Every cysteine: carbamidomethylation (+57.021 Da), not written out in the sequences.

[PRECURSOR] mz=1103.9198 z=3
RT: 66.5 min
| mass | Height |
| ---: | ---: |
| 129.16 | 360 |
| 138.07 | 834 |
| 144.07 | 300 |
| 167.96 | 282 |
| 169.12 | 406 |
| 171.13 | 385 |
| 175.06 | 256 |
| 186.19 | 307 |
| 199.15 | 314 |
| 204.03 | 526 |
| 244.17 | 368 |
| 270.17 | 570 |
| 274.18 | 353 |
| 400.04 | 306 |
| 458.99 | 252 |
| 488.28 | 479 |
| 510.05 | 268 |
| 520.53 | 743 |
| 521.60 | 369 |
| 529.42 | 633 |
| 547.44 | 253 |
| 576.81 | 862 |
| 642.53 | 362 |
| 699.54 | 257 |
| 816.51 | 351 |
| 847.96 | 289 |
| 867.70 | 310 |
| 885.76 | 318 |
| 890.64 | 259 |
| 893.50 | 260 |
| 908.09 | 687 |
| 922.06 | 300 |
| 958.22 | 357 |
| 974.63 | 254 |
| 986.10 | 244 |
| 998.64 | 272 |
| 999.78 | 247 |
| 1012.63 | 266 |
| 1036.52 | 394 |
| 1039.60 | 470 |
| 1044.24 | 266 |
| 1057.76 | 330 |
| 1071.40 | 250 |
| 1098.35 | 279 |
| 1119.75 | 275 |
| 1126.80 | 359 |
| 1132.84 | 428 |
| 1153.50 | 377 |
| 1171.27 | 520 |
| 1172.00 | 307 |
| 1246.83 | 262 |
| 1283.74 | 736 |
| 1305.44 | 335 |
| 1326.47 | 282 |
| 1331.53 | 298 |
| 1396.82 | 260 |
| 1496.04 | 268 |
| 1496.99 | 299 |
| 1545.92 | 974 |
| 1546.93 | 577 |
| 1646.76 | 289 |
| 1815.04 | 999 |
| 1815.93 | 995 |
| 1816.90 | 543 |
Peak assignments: 175.06 y1, 488.28 y4, 1246.83 y11, 1545.92 y14, 1646.76 y15, 1815.04 y17, 908.09 y17^2, 199.15 b2, 1057.76 b10, 529.42 b10^2, 1283.74 b12, 642.53 b12^2, 1396.82 b13, 1496.04 b14, 1039.60 b10-18, 171.13 a2, 1098.35 prec-18^3, 1496.99 b14 M+1, 1546.93 y14 M+1, 1815.93 y17 M+1
Possible identities:
1) VVIKEDGTQSLIIVPATPSDSGEWTVVAQNR (90%)
Modified residues: none; Share of listed intensity explained: 38%; Cleavages seen: 10 of 30; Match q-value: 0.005; Order taken from the database: I3-S10, P15-A16, P18-D20, S21-V27, A28-N30

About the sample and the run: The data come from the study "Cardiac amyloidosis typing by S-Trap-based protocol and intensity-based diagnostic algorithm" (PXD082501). The specimen is from Homo sapiens. Conditions of this sample: material: endomyocardial biopsy, amyloid-rich microdissected area; clinical group: cardiac amyloidosis; extract: S-Trap tryptic digest. Digest: trypsin. MS instrument: Orbitrap Fusion | fragmentation: HCD. Expect fragment mass errors of up to 0.5 m/z.